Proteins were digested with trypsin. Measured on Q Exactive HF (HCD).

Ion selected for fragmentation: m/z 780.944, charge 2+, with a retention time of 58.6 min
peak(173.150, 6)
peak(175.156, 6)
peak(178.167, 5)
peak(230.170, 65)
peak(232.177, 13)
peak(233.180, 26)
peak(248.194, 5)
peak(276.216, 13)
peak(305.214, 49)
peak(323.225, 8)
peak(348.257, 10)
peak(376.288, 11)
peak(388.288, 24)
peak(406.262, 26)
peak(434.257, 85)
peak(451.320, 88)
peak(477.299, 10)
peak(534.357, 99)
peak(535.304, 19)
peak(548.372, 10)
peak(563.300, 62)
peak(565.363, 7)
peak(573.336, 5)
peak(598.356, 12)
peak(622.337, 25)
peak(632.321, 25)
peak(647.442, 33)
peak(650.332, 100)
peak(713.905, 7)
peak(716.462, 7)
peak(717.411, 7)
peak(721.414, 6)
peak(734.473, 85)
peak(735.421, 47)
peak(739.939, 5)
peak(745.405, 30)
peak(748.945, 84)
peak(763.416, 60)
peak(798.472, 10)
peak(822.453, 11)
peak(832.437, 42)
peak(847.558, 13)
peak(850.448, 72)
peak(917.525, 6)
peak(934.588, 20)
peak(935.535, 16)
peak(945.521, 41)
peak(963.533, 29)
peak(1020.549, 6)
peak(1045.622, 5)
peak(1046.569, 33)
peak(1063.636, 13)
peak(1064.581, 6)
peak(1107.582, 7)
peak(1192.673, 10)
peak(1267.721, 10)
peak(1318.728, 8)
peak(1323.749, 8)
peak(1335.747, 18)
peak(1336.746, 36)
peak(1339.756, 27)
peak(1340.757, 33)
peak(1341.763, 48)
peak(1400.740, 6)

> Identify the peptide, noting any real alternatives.
  (+304.21)-EESISLM(+15.99)K(+304.21) | 99%

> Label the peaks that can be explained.
650.332 = b3, 534.357 = y2-64, 451.320 = y1, 434.257 = b1, 734.473 = y4-64, 748.945 = parent-64^2, 850.448 = b5, 563.300 = b2, 763.416 = b4, 305.214 = intact tag, 735.421 = a4, 832.437 = b5-18, 945.521 = b6-18, 1046.569 = b7-64, 647.442 = y3-64, 745.405 = b4-18, 963.533 = b6, 406.262 = a1, 632.321 = b3-18, 622.337 = a3, 934.588 = y6-64, 535.304 = a2, 935.535 = a6, 1063.636 = y7-64, 847.558 = y5-64, 598.356 = y2, 822.453 = a5, 798.472 = y4

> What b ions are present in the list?
b1, b2, b3, b4, b5 and b6.

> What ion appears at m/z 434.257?
m/z 434.257 is identified as b1, representing the first residue (E), charge 1+.

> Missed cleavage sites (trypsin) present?
None present.

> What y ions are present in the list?
y1, y2 and y4.